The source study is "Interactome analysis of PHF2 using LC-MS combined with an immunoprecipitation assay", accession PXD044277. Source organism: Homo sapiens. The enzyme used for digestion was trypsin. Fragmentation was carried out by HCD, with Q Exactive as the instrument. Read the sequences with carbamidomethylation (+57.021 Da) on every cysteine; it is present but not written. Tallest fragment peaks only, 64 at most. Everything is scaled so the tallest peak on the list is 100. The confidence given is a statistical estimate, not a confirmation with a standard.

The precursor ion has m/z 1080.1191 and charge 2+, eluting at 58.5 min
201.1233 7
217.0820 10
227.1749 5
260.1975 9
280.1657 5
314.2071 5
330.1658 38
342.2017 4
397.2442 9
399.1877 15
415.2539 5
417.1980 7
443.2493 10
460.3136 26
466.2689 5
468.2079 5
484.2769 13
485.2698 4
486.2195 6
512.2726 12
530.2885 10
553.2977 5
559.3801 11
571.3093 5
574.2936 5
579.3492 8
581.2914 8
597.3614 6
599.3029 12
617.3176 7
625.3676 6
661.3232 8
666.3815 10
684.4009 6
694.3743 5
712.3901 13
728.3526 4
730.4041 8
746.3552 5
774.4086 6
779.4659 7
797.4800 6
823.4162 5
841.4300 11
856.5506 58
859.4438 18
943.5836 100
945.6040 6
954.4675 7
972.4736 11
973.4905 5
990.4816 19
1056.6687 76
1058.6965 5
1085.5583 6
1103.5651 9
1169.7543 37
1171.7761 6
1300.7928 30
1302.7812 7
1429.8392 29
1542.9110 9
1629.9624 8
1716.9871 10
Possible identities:
1) TDLLSSLEMILSPTVVSILK - very strong
Share of listed intensity explained: 79% | Cleavages seen: 14 of 19 | Protein match: Kinesin-like protein KIF11 (KIF11, P52732) | Species: Homo sapiens | Precursor neutral mass: 2158.224 Da | Order not fixed by the main ion series: T1-D2, P13-V15, S17-I18, L19-K20
Fragment assignments: 260.1975 is y2, 460.3136 is y4, 559.3801 is y5, 856.5506 is y8, 943.5836 is y9, 1056.6687 is y10, 1169.7543 is y11, 1300.7928 is y12, 1429.8392 is y13, 1542.9110 is y14, 1629.9624 is y15, 1716.9871 is y16, 217.0820 is b2, 330.1658 is b3, 443.2493 is b4, 530.2885 is b5, 617.3176 is b6, 730.4041 is b7, 859.4438 is b8, 990.4816 is b9, 1103.5651 is b10, 512.2726 is b5-H2O, 599.3029 is b6-H2O, 712.3901 is b7-H2O, 841.4300 is b8-H2O, 972.4736 is b9-H2O, 1085.5583 is b10-H2O, 415.2539 is a4, 201.1233 is internal LS, 227.1749 is internal LL, 314.2071 is internal LLS, 342.2017 is internal DLL, 397.2442 is internal PTVV, 417.1980 is internal SSLE, 484.2769 is internal PTVVS, 597.3614 is internal PTVVSI